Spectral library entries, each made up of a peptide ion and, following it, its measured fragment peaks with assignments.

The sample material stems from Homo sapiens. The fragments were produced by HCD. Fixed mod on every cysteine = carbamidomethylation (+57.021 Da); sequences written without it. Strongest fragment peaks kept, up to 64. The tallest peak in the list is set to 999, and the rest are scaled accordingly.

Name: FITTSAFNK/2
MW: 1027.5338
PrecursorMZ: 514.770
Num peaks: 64
110.0714 41
120.0808 577 imm(F)
129.1021 126 y1-18
130.0862 32 y1-17
136.0756 15
141.1018 33
147.1122 58 y1
157.0966 13
159.0912 40
175.1059 13 internal-TT-28
175.1188 40
185.0915 20 internal-TT-18
199.1798 20
203.1021 17 internal-TT
207.1119 12
215.1378 18 internal-IT
226.1175 36
233.1645 925 a2
244.1290 20 y2-17
244.1651 15
246.1795 13
261.1579 314 b2
270.1804 15
272.1240 20
272.1739 16
288.2021 21
324.1436 51
325.1523 15
343.1595 53
361.1721 16 internal-TTSA
391.1970 13 y3-17
408.2239 80 y3
432.2346 17 y8-18^2+
463.2187 13
464.9574 144
465.9534 32
472.2172 18
479.2587 74 y4
480.2520 15
485.2847 36
490.2261 14
505.7674 50 p-18^2+
531.2844 45
554.2614 38
566.2921 161 y5
587.2394 13
605.2567 17
614.3291 16
622.7924 19
667.3387 157 y6
694.3466 38
706.3505 17
707.3323 16
716.3326 16
750.3741 57 b7-18
751.3661 34 y7-17
768.3867 999 b7
778.3740 16
814.4749 12
841.4419 37
863.4596 14 y8-18
881.4768 41 y8
952.4428 12
953.4468 18
Probability: 0.90

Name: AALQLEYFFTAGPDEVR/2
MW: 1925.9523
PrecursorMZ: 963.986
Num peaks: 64
101.0717 267 imm(Q)
102.0556 170 imm(E)
104.0535 115
110.0720 214
120.0815 753 imm(F)
129.0663 110 internal-AG
129.1030 433
130.0869 165
131.1184 141
136.0763 634 imm(Y)
143.0824 143 b2
147.1134 373
155.0819 108 internal-GP
159.0921 160
173.1294 180
175.1196 554 y1
183.1501 177
185.0925 116 internal-PD-28
185.1294 155 internal-AL
187.1447 127
197.1294 186
201.1243 357 internal-EV-28
211.1450 321
213.0877 134 internal-PD
214.1561 145 internal-LQ-28
215.1398 176 internal-LE-28
229.1192 283 internal-EV
230.1139 119 internal-TAG
242.1507 733 internal-LQ
243.1345 163 internal-LE
244.0933 144
256.1666 469 b3
258.1096 120
258.1461 130
273.1929 157
274.1877 237 y2
288.2039 198
313.1879 239 internal-ALQ
328.1877 175
367.1999 122 b4-17
371.1959 138 internal-QLE
384.2253 405 b4
403.2324 270 y3
497.3084 181 b5
602.2915 251
615.3114 256 y5
626.3543 153 b6
629.3282 157
672.3340 900 y6
737.3716 141
743.3703 593 y7
804.4280 389
808.4102 212
844.4198 780 y8
903.4814 262
933.4705 114
965.6168 261
980.4979 154
991.4882 999 y9
1138.5580 960 y10
1301.6217 920 y11
1412.6602 116 y12-18
1430.6654 795 y12
1543.7510 518 y13
Probability: 0.99

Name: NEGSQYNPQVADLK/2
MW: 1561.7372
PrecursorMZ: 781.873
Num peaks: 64
129.1022 54 y1-18
130.0858 35 y1-17
147.1123 85 y1
181.0598 42
198.0866 38
199.0710 75
216.0972 243 a2
226.0818 144 b2-18
226.1164 60 internal-PQ
227.0651 36 b2-17
244.0922 416 b2
255.1075 49
256.0921 28
260.1962 201 y2
266.0764 45
273.1184 40 a3
283.1018 30 b3-18
284.0865 48 b3-17
301.1136 140 b3
325.1871 49 internal-PQV
343.1232 44
353.1077 33
370.1351 54 b4-18
375.2227 124 y3
384.1496 34
388.1460 92 b4
394.1342 32
396.2237 40 internal-PQVA
405.1711 29
412.1448 37
446.2589 287 y4
481.1673 49
498.1955 56 b5-18
499.1826 54
511.2502 145 internal-PQVAD
516.2025 38 b5
545.3292 128 y5
570.3594 30
579.3024 35 y10-18^2+
624.3359 39 internal-PQVADL
625.2958 29
644.2306 42
645.2183 36
656.3644 33 y6-17
661.2595 31 b6-18
662.2418 50 b6-17
673.3889 35 y6
679.2690 62 b6
721.3384 28
752.4276 33 y7-18
758.2765 40
759.2646 34
764.3920 125
770.4379 999 y7
776.2904 38
793.3089 52 b7
867.4592 35 y8-17
884.4818 446 y8
1047.5455 480 y9
1158.5771 92 y10-17
1175.6056 116 y10
1262.6355 133 y11
1302.6329 30 y12-17
1319.6550 305 y12
Probability: 0.99